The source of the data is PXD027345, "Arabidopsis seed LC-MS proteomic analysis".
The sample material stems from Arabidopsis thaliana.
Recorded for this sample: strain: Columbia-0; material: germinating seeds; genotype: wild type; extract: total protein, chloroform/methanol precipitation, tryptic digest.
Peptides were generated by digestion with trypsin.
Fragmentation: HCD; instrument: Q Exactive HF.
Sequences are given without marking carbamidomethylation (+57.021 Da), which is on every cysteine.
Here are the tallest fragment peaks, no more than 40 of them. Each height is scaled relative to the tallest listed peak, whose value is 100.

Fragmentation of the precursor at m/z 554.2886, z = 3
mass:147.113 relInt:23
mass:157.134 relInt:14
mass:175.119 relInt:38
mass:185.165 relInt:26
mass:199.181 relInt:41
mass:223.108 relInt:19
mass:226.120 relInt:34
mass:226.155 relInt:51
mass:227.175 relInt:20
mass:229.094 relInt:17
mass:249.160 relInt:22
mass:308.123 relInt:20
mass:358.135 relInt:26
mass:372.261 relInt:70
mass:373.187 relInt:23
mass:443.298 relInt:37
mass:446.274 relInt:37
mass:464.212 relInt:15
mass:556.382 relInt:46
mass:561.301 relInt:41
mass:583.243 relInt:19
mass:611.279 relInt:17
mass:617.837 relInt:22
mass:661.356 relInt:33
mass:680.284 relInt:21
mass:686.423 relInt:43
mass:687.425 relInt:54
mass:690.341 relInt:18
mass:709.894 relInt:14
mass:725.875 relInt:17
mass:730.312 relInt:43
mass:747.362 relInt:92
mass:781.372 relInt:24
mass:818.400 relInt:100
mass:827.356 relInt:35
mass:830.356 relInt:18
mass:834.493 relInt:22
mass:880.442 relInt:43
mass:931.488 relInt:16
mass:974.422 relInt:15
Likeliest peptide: TDKN[+0.9840]GYFFMLAPKK 0.90
Mods: deamidation on N4; Chemical formula: C78H117N17O21S; Calculated mass: 1659.8331 Da; Precursor error: +6.6 ppm; Matched intensity: 26%; Order not shown by the fragments: T1-Y6, P12-K13
Ions assigned:
ion	m/z
y3	372.26
y6	687.43
y5	556.38
y4	443.30
b7	827.36
y1	147.11
y7	834.49
b6	680.28
b8	974.42
int(KN[+0.9840]GY)	464.21